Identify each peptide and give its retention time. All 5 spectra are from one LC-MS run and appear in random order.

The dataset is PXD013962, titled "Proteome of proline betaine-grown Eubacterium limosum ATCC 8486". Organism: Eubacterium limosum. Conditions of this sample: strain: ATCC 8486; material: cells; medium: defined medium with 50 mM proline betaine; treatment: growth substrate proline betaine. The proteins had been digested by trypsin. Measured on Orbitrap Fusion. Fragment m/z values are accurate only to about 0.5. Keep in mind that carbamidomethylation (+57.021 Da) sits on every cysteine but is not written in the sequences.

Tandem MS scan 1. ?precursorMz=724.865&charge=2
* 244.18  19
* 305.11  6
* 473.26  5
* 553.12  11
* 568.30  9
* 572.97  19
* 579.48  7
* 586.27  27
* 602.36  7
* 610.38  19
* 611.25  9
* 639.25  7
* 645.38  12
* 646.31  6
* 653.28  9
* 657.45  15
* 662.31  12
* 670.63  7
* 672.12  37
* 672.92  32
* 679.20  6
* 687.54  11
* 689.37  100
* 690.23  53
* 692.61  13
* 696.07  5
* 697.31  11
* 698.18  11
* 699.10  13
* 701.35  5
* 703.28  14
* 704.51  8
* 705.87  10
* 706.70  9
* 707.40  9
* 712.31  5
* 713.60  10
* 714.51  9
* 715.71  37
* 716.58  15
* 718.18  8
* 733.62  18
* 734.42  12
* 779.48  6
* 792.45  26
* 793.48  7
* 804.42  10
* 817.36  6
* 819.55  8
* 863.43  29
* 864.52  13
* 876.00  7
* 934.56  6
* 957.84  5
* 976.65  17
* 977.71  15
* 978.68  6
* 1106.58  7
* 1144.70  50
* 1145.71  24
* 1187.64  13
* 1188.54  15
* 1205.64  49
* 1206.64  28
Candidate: SGCPALAFNSTVPK
Probability: 99%
Other candidates: none in contention
Explained peaks: 244.18 is y2 | 305.11 is b3 | 473.26 is b5 | 568.30 is b6-H2O | 572.97 is y11(2+) | 586.27 is b6 | 639.25 is b7-H2O | 645.38 is y6 | 646.31 is y6 M+1 | 657.45 is b7 | 715.71 is precursor-H2O(2+) | 792.45 is y7 | 793.48 is y7 M+1 | 804.42 is b8 | 863.43 is y8 | 864.52 is y8 M+1 | 976.65 is y9 | 1106.58 is b11 | 1144.70 is y11 | 1145.71 is y11 M+1 | 1187.64 is b12-H2O | 1188.54 is b12-NH3 | 1205.64 is b12 | 1206.64 is b12 M+1
tR = 26.3 min

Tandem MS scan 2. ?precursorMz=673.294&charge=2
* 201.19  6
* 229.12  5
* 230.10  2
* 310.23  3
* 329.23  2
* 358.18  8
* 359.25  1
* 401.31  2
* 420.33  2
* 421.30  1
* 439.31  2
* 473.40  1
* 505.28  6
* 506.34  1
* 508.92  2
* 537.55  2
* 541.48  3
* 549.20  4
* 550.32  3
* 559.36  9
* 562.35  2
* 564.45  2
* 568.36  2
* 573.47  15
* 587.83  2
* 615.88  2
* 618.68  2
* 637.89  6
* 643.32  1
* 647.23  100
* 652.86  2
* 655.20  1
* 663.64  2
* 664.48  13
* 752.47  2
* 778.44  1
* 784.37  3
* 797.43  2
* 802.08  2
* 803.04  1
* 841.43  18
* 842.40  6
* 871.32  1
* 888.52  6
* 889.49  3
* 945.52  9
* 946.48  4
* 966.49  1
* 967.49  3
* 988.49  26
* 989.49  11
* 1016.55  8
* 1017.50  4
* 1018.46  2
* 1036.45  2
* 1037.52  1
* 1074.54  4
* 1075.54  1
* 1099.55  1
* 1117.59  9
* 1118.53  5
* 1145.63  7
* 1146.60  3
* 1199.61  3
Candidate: DLEFGDTEEYK
Probability: 99%
Other candidates: none in contention
Explained peaks: 201.19 is a2 | 229.12 is b2 | 310.23 is y2 | 358.18 is b3 | 359.25 is b3 M+1 | 505.28 is b4 | 506.34 is b4 M+1 | 559.36 is y9(2+) | 562.35 is b5 | 615.88 is y10(2+) | 664.48 is precursor-H2O(2+) | 784.37 is y6 | 841.43 is y7 | 842.40 is y7 M+1 | 988.49 is y8 | 989.49 is y8 M+1 | 1036.45 is b9 | 1037.52 is b9 M+1 | 1117.59 is y9 | 1118.53 is y9 M+1 | 1199.61 is b10
tR = 27.3 min

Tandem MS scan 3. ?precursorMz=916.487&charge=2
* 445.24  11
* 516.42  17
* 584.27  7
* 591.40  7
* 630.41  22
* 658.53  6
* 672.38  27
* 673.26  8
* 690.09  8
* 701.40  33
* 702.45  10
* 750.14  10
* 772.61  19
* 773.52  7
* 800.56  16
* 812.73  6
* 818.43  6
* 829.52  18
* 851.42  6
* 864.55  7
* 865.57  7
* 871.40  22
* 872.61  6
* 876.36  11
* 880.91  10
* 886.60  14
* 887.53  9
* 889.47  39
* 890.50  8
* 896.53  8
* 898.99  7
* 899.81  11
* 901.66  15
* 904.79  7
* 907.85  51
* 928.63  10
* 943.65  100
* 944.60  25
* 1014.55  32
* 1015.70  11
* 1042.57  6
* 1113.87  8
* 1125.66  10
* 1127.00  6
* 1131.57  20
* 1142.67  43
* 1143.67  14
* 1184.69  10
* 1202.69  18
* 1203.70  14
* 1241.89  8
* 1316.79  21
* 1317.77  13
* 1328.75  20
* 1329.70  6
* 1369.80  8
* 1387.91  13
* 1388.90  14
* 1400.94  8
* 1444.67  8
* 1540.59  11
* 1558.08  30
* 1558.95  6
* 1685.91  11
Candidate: GIYVASVQAGGGAANAGIQK
Probability: 99%
Other candidates: none in contention
Explained peaks: 445.24 is y4 | 516.42 is y5 | 591.40 is b6 | 630.41 is y6 | 672.38 is b7-H2O | 673.26 is b7-H2O M+1 | 701.40 is y7 | 702.45 is y7 M+1 | 750.14 is y17(2+) | 772.61 is y8 | 773.52 is y8 M+1 | 800.56 is b8-H2O | 818.43 is b8 | 829.52 is y9 | 871.40 is b9-H2O | 886.60 is y10 | 887.53 is y10 M+1 | 889.47 is b9 | 890.50 is b9 M+1 | 907.85 is precursor-H2O(2+) | 928.63 is b10-H2O | 943.65 is y11 | 944.60 is y11 M+1 | 1014.55 is y12 | 1015.70 is y12 M+1 | 1042.57 is b12-H2O | 1125.66 is y13-NH3 | 1131.57 is b13 | 1142.67 is y13 | 1143.67 is y13 M+1 | 1184.69 is b14-H2O | 1202.69 is b14 | 1203.70 is b14 M+1 | 1241.89 is y14 | 1316.79 is b15 | 1317.77 is b15 M+1 | 1328.75 is y15 | 1329.70 is y15 M+1 | 1369.80 is b16-H2O | 1387.91 is b16 | 1444.67 is b17 | 1558.08 is b18 | 1558.95 is b18 M+1 | 1685.91 is b19
tR = 25.0 min

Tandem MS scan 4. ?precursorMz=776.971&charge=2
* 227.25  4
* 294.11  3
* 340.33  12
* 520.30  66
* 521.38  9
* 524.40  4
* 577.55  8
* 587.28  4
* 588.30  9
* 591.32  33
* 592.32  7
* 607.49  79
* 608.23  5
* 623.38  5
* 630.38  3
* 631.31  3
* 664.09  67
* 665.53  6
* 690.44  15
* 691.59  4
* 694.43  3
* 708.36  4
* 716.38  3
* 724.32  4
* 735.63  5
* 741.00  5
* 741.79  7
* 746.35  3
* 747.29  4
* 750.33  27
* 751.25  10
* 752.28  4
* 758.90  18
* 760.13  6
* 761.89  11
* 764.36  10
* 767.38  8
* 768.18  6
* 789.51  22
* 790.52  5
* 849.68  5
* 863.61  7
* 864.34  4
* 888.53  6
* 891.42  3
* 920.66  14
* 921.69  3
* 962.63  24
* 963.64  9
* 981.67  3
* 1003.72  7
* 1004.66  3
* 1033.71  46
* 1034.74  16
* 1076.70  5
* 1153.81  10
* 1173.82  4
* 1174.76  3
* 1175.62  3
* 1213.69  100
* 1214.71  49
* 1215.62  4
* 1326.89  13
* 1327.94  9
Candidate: LLLPIDVVVAPEFK
Probability: 99%
Other candidates: none in contention
Explained peaks: 227.25 is b2 | 294.11 is y2 | 340.33 is b3 | 520.30 is y4 | 521.38 is y4 M+1 | 591.32 is y5 | 592.32 is y5 M+1 | 607.49 is y11(2+) | 664.09 is y12(2+) | 665.53 is b6 | 690.44 is y6 | 691.59 is y6 M+1 | 789.51 is y7 | 790.52 is y7 M+1 | 863.61 is b8 | 888.53 is y8 | 962.63 is b9 | 963.64 is b9 M+1 | 1003.72 is y9 | 1004.66 is y9 M+1 | 1033.71 is b10 | 1034.74 is b10 M+1 | 1213.69 is y11 | 1214.71 is y11 M+1 | 1326.89 is y12 | 1327.94 is y12 M+1
tR = 38.8 min

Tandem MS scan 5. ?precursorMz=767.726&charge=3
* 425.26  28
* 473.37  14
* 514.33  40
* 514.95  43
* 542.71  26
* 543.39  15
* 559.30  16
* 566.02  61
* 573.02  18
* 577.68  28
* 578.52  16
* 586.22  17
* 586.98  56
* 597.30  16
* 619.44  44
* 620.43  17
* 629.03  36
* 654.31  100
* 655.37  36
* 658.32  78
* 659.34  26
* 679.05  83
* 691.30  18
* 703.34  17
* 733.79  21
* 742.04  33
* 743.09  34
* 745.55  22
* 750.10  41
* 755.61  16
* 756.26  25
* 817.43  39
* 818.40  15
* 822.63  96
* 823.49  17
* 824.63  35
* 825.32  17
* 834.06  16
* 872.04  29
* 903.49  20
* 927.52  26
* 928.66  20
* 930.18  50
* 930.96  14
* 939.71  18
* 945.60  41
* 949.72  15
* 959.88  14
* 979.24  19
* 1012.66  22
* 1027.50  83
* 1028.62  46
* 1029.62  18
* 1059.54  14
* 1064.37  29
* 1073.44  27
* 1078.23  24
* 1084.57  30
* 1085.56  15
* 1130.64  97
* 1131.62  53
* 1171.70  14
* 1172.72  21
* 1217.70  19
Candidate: GVGMTLVSTVGGASGPLYGTAFMK
Probability: 99%
Other candidates: none in contention
Explained peaks: 425.26 is y3 | 514.33 is y9(2+) | 559.30 is b6 | 566.02 is b13(2+) | 597.30 is y5 | 629.03 is b15-H2O(2+) | 654.31 is y6 | 655.37 is y6 M+1 | 658.32 is b7 | 659.34 is b7 M+1 | 679.05 is y14(2+) | 743.09 is b17(2+) | 817.43 is y7 | 818.40 is y7 M+1 | 822.63 is y17(2+) | 824.63 is b18(2+) | 872.04 is y18(2+) | 903.49 is b20(2+) | 927.52 is b10-H2O | 930.18 is b21-H2O(2+) | 945.60 is b10 | 979.24 is y20(2+) | 1012.66 is b22(2+) | 1027.50 is y9 | 1028.62 is y9 M+1 | 1059.54 is b12 | 1078.23 is b23(2+) | 1084.57 is y10 | 1085.56 is y10 M+1 | 1130.64 is b13 | 1131.62 is b13 M+1 | 1171.70 is y11 | 1217.70 is b14
tR = 35.9 min